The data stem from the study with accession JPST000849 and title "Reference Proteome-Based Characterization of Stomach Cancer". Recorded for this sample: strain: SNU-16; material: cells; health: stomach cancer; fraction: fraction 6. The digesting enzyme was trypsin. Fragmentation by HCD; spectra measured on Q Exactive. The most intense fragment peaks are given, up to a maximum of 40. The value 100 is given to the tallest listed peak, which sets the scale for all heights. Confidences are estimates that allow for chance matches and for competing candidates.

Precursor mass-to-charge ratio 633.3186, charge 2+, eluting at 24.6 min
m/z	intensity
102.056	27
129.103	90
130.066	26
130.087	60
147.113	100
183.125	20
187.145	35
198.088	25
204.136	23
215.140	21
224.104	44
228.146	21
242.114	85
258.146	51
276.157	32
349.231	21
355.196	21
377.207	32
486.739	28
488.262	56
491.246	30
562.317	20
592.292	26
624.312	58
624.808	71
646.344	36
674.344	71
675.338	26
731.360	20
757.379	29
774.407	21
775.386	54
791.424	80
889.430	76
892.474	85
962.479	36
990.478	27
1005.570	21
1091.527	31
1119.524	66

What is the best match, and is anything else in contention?
RAPYWTNTEK
Reliability: 99%

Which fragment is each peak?
147.113 y_1, 129.103 y_1-H2O, 889.430 b_7, 624.808 p-NH3^2+, 674.344 b_5, 1119.524 b_9, 130.087 y_1-NH3, 624.312 p-H2O^2+, 488.262 b_4, 775.386 b_6, 258.146 y_2-H2O, 962.479 a_8, 646.344 a_5, 377.207 y_3, 276.157 y_2, 1091.527 y_9-H2O, 491.246 y_4, 757.379 b_6-H2O, 486.739 b_8-H2O^2+, 102.056 immonium E, 990.478 b_8, 592.292 y_5, 228.146 b_2

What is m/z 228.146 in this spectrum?
The peak at m/z 228.146 is b_2: the first 2 residues (RA), charge 1+.

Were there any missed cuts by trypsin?
1, after R1.

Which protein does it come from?
Fibroblast growth factor receptor 2 (FGFR2, P21802), residues 152 to 161.

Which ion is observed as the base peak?
Identity of m/z 147.113: y_1 - the last residue (K), charge 1+.